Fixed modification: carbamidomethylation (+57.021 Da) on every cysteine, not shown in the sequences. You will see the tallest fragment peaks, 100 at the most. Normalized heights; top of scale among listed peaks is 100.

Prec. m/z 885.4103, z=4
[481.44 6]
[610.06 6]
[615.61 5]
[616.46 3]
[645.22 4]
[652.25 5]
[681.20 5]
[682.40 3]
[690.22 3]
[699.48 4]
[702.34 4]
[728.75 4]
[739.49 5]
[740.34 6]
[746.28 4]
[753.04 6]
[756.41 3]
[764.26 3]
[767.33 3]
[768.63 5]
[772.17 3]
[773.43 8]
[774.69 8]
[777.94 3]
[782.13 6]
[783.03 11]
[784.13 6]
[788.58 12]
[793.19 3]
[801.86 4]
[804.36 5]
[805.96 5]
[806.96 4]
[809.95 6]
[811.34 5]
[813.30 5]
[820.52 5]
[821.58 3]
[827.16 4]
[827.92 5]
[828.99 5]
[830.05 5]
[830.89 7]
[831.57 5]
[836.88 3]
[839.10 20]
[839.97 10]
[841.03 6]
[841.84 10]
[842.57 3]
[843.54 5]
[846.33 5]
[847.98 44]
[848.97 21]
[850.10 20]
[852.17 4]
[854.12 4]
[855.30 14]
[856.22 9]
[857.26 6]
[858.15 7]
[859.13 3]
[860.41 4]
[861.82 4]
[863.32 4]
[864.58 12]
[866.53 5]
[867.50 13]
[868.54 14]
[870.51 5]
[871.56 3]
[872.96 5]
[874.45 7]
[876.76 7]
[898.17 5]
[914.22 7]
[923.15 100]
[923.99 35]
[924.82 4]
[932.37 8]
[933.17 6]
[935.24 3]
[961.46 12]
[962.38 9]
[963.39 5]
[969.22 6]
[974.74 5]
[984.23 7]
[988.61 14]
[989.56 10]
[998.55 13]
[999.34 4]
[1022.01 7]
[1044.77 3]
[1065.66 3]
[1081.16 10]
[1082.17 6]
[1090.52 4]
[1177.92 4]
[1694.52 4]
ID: GGMTEAAQTDKQCGQMPATATTAAAQPPTAHGPER
Confidence: firm
Error: +2.4 ppm
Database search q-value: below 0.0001
Residues the ladder does not order: G1-A6, A7-Q8, T9-K11, Q12-C13, G14-Q15, A20-Q26, T29-R35
Annotated peaks: b8+ at 746.28, y7+ at 767.33, b15-H2O++ at 773.43, y16++ at 788.58, y17++ at 839.10, b16++ at 847.98, y8+ at 864.58, y18++ at 874.45, y19++ at 923.15, y9+ at 961.46, y20++ at 988.61, y29+++ at 998.55, y22++ at 1081.16, b11+ at 1090.52

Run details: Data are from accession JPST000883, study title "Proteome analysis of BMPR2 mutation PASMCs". The sample was obtained from Mus musculus. Conditions of this sample: material: pulmonary artery smooth muscle cells; treatment: hypoxia. Enzyme: trypsin. Which instrument? Orbitrap Fusion ETD. The fragment scans are low resolution (about ±0.5 m/z).